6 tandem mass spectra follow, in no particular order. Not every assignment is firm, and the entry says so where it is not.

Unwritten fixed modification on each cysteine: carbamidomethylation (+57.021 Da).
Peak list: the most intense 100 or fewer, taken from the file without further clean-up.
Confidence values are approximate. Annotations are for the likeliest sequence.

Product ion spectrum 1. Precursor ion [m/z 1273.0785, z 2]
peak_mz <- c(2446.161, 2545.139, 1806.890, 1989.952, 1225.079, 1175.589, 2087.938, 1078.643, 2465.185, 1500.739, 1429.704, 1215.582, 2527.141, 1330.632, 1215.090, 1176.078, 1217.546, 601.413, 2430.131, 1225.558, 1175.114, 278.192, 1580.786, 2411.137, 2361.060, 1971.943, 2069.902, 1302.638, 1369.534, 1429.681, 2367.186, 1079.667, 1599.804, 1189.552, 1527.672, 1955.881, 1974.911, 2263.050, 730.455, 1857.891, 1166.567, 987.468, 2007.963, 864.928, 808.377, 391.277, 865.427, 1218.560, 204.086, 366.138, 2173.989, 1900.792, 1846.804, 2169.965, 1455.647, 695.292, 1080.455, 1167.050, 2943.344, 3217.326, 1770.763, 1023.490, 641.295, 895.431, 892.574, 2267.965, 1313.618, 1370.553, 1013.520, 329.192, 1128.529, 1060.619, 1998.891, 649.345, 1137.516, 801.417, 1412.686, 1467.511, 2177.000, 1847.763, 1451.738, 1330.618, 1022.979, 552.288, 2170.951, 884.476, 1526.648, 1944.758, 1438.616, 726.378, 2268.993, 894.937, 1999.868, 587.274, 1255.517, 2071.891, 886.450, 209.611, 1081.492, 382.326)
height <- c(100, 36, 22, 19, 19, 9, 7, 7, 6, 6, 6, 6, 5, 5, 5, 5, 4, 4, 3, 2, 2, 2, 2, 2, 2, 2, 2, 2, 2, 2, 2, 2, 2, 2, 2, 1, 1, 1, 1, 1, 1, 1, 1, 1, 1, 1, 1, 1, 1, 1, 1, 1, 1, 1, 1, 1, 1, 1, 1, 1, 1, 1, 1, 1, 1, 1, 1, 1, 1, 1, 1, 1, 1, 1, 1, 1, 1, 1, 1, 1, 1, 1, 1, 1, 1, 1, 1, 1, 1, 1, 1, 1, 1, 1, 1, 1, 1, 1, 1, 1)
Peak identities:
y_2 278.192
y_3 391.277
y_5 601.413
y_6 730.455
y_7 892.574
y_9 1078.643
y_12++ 726.378
y_13 1580.786
y_15 1806.890
y_18 2087.938
b_14 1467.511
b_18 1944.758
b_21 2267.965
y_15-H2O++ 894.937
y_15-NH3++ 895.431
y_16-H2O 1955.881
y_18-H3PO4 1989.952
y_21-H3PO4 2263.050
b_8-H3PO4 641.295
b_14-H3PO4 1369.534
precursor 2545.139
Peptide matches:
1. LASADGGS(+79.97)PEEEEDGER(+6.02)EPLLPR(+6.02) (probable, 85%)

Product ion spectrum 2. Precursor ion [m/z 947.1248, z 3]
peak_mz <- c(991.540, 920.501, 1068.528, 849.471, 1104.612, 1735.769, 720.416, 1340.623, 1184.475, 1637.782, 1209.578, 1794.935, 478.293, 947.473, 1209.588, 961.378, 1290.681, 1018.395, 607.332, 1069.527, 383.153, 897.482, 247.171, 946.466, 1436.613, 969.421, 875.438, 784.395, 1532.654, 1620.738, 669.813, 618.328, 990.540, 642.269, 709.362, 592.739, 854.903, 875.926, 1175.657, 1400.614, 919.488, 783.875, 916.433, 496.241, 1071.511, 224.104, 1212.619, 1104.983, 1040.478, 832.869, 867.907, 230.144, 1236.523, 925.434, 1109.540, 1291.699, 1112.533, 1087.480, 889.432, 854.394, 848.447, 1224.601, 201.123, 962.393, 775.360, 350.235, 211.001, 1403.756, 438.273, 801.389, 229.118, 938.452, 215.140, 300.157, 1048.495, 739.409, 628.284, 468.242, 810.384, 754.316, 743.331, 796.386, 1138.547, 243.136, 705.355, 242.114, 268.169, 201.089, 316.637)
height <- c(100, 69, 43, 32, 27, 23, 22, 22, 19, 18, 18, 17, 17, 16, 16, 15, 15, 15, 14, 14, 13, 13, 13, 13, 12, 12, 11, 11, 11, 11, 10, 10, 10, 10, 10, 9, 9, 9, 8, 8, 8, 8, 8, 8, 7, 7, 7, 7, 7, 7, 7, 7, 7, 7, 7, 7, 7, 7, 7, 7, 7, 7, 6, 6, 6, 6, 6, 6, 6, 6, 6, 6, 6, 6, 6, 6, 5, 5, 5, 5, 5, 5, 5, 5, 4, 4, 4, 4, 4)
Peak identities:
y_4 350.235
y_6 478.293
y_7 607.332
y_8 720.416
y_9 849.471
y_10 920.501
y_11 991.540
y_12 1104.612
y_13 1175.657
y_14 1290.681
y_15 1403.756
b_2 247.171
b_12 1436.613
b_13++ 775.360
b_14++ 832.869
b_15 1735.769
b_2-NH3 230.144
b_12-H3PO4++ 669.813
b_13-NH3 1532.654
b_14-H3PO4++ 783.875
b_15-H3PO4 1637.782
b_16-H3PO4++ 875.926
AE internal 201.089
DI-CO internal 201.123
EI-CO internal 215.140
DI internal 229.118
EI internal 243.136
LDA internal 300.157
Peptide matches:
1. NK(+4.03)S(+79.97)EDSTK(+4.03)DDIDLDALAAEIEGAGAAK(+4.03) (possible, 45%)
2. NK(+4.03)SEDS(+79.97)TK(+4.03)DDIDLDALAAEIEGAGAAK(+4.03) (unlikely, 30%)
3. NK(+4.03)SEDST(+79.97)K(+4.03)DDIDLDALAAEIEGAGAAK(+4.03) (unlikely, 15%)
The peaks do not settle the modification site.

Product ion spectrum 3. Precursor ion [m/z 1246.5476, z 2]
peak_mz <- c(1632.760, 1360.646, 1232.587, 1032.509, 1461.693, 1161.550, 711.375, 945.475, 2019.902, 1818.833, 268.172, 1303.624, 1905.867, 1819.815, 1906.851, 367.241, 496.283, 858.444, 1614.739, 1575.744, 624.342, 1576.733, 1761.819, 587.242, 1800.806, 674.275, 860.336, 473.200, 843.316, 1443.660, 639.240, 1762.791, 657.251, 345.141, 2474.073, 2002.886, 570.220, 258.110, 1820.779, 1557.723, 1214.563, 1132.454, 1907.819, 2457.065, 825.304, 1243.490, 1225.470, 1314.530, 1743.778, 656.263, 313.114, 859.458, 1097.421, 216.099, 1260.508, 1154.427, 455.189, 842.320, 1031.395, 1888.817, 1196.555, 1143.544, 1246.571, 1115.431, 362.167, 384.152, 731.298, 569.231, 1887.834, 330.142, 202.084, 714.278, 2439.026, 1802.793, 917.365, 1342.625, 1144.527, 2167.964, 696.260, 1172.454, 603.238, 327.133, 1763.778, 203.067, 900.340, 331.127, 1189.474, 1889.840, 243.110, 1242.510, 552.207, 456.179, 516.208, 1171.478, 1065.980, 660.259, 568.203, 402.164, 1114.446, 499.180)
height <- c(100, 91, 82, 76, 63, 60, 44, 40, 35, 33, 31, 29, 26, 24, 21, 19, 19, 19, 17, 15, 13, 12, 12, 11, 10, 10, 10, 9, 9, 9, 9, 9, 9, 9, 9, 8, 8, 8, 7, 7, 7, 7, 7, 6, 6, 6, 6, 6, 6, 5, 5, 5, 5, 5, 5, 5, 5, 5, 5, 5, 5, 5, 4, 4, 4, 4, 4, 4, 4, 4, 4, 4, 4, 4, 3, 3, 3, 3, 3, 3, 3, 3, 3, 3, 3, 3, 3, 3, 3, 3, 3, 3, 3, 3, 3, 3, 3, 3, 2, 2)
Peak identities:
y_2 268.172
y_3 367.241
y_4 496.283
y_5 624.342
y_6 711.375
y_7 858.444
y_8 945.475
y_9 1032.509
y_10 1161.550
y_11 1232.587
y_12 1303.624
y_13 1360.646
y_14 1461.693
y_15 1575.744
y_16 1632.760
y_18 1818.833
y_19 1905.867
y_20 2019.902
b_3 258.110
b_4 345.141
b_5 473.200
b_6 587.242
b_7 674.275
b_8 731.298
b_9 860.336
b_10 917.365
b_12 1132.454
b_13 1189.474
b_14 1260.508
y_10-H2O 1143.544
y_10-NH3 1144.527
y_13-H2O 1342.625
y_15-H2O 1557.723
y_16-H2O 1614.739
y_17-H2O 1743.778
y_18-H2O 1800.806
y_19-H2O 1887.834
y_19-NH3 1888.817
y_20-NH3 2002.886
y_21-NH3++ 1065.980
b_4-H2O 327.133
b_5-H2O 455.189
b_5-NH3 456.179
b_6-H2O 569.231
b_6-NH3 570.220
b_7-H2O 656.263
b_7-NH3 657.251
b_9-NH3 843.316
b_10-NH3 900.340
b_12-H2O 1114.446
b_12-NH3 1115.431
b_13-NH3 1172.454
b_14-H2O 1242.510
b_14-NH3 1243.490
b_15-NH3 1314.530
NS internal 202.084
DS internal 203.067
SQ internal 216.099
QN internal 243.110
DSQ-H2O internal 313.114
SQN internal 330.142
DSQ internal 331.127
ADSQ internal 402.164
Peptide matches:
1. AADSQNSGEGNTGAAESSFSQEVSR(+6.02) (confident, 99%)

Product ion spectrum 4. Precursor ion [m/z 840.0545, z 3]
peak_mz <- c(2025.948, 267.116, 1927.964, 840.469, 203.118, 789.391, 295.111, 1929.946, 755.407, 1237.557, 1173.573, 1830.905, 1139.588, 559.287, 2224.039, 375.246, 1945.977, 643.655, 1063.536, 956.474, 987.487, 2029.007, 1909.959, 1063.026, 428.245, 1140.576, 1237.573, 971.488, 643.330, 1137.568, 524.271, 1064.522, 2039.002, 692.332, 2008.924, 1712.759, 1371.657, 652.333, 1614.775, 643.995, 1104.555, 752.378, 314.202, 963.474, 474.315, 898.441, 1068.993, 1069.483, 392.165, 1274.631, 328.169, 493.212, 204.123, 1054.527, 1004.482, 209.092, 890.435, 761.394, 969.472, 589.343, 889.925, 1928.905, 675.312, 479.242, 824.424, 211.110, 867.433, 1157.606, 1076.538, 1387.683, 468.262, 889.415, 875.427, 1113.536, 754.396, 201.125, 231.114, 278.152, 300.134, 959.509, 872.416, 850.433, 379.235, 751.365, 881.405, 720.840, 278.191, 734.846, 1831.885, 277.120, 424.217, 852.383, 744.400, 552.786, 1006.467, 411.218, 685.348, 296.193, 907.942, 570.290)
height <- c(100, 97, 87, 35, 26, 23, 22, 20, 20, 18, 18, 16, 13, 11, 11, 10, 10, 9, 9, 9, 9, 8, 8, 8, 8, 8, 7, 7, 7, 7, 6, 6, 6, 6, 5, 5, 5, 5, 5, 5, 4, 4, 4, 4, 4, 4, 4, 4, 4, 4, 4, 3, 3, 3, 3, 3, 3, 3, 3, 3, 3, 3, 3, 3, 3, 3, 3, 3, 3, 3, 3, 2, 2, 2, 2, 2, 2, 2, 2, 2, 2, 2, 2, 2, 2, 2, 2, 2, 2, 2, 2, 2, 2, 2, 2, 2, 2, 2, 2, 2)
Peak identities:
y_2 314.202
y_3 428.245
y_4 559.287
y_6 755.407
y_10 1237.557
y_16 1928.905
y_17 2025.948
y_19 2224.039
b_2 295.111
b_3 392.165
b_4 493.212
y_2-H2O 296.193
y_3-NH3 411.218
y_7-H3PO4 824.424
y_8-H3PO4 971.488
y_10-H3PO4 1139.588
y_15-H3PO4++ 867.433
y_16-H3PO4 1830.905
y_17-H3PO4 1927.964
y_17-NH3 2008.924
y_17-H2O++ 1004.482
y_18-H3PO4 2029.007
b_2-CH4SO 231.114
b_3-CH4SO 328.169
a_2 267.116
SL internal 201.125
PPSLE internal 524.271
PPSLEQ internal 652.333
Peptide matches:
1. M(+15.99)FPTPPSLEQHPAFS(+79.97)PVMNYK(+4.03) (confident, 99%)

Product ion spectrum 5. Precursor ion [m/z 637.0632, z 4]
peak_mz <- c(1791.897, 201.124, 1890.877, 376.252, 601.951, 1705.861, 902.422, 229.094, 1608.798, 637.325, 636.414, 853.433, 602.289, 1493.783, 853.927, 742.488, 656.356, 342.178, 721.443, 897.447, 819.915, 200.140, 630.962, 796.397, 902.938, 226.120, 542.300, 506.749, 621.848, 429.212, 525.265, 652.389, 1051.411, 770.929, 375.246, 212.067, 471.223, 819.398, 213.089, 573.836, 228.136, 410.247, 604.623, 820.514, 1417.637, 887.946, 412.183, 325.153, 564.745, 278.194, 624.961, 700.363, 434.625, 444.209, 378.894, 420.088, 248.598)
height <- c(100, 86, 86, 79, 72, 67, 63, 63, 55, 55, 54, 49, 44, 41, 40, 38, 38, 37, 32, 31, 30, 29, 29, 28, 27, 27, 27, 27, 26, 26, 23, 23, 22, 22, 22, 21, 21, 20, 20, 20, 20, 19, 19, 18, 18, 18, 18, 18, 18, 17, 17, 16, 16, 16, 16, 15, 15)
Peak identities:
y_3 376.252
y_6 742.488
y_12++ 796.397
y_14++ 902.422
y_14+++ 601.951
y_15 1890.877
y_15+++ 630.962
b_2 201.124
b_4 429.212
b_5 542.300
y_12-H3PO4 1493.783
y_13-H3PO4 1608.798
y_14-H3PO4 1705.861
y_14-H3PO4++ 853.433
b_4-NH3 412.183
b_5-NH3 525.265
LN-CO internal 200.140
PD internal 213.089
PQ internal 226.120
LN internal 228.136
NN internal 229.094
LNN internal 342.178
y_14+++ M+1 602.289
y_14-H3PO4++ M+1 853.927
Peptide matches:
1. SLNNLISPDLEECHT(+79.97)PHK(+4.03)PQK(+4.03) (probable, 90%)

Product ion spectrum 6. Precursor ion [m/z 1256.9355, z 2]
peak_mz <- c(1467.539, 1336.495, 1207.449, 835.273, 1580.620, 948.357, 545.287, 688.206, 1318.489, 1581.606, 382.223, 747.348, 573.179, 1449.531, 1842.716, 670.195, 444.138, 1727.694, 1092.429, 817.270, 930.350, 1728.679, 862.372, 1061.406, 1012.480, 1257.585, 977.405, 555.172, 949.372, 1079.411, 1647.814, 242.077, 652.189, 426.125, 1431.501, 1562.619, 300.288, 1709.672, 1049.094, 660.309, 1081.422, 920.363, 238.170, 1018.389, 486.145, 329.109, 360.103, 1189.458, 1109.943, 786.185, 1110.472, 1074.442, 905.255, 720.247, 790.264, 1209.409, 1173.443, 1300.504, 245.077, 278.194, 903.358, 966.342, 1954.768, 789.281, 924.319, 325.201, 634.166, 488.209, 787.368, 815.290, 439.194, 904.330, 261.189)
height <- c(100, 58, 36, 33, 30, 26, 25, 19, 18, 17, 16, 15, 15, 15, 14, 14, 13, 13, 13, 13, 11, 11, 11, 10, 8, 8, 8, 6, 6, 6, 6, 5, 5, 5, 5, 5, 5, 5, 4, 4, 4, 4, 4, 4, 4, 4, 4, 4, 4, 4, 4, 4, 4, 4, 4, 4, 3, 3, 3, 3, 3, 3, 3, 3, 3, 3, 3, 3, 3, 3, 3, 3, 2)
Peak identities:
y_2 238.170
y_3 325.201
y_4 382.223
y_5 545.287
y_6 660.309
y_7 747.348
y_8 862.372
y_9 977.405
y_10 1092.429
y_11 1207.449
y_12 1336.495
y_13 1467.539
y_14 1580.620
y_15 1727.694
y_16 1842.716
b_7 786.185
y_11-H2O 1189.458
y_12-H2O 1318.489
y_13-H2O 1449.531
y_14-H2O 1562.619
y_15-H2O 1709.672
b_3-H2O 242.077
b_4-H3PO4 329.109
b_5-H3PO4 444.138
b_6-H3PO4 573.179
b_7-H3PO4 688.206
b_8-H3PO4 835.273
b_9-H3PO4 948.357
b_10-H3PO4 1079.411
DE internal 245.077
DED internal 360.103
Peptide matches:
1. DSGS(+79.97)DEDFLMEDDDDSDYGSSK(+4.03) (possible, 60%)
2. DS(+79.97)GSDEDFLMEDDDDSDYGSSK(+4.03) (possible, 40%)
The peaks do not settle the modification site.

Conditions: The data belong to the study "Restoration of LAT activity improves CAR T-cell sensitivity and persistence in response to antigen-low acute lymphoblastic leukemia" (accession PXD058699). In terms of species, the sample is from Homo sapiens. The digestion used trypsin. The instrument was Q Exactive HF-X. These are deconvoluted peaks, so an ion of higher charge, the precursor included, can appear at its 1+ m/z.